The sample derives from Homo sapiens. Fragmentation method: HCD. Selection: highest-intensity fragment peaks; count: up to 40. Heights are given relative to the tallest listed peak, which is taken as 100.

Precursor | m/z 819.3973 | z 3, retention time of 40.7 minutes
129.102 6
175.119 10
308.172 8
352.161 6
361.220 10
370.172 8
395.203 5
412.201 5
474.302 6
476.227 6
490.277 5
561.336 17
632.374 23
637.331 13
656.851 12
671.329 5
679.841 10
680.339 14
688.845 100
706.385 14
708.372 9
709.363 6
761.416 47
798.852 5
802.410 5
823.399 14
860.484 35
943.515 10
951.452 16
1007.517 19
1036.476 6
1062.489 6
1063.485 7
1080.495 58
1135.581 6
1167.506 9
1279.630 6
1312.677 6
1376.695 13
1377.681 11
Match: GLHSLEADQEPGSQM[+15.9949]VEASLSVR, probability 99%
Modified residues: oxidation on M15
Elemental formula: C101H166N30O39S
Mass error: +2.1 ppm
Intensity explained: 87%
Bond coverage: 17 of 22
Taxon: Homo sapiens
Observed mass: 2455.170 Da
Labelled peaks: 175.119: y(1) | 308.172: b(3) | 361.220: y(3) | 370.172: int. PGSQ | 395.203: b(4) | 412.201: b(8)++ | 474.302: y(4) | 476.227: b(9)++ | 490.277: b(5)-H2O | 561.336: y(5) | 632.374: y(6) | 637.331: b(6) | 656.851: y(13)-CH4SO++ | 679.841: y(13)-H2O++ | 680.339: y(13)-NH3++ | 688.845: y(13)++ | 708.372: b(7) | 761.416: y(7) | 798.852: b(15)++ | 823.399: b(8) | 860.484: y(8) | 943.515: y(9)-CH4SO | 951.452: b(9) | 1007.517: y(9) | 1062.489: b(10)-H2O | 1063.485: b(10)-H2O isotope | 1080.495: b(10) | 1135.581: y(10) | 1279.630: y(12) | 1376.695: y(13)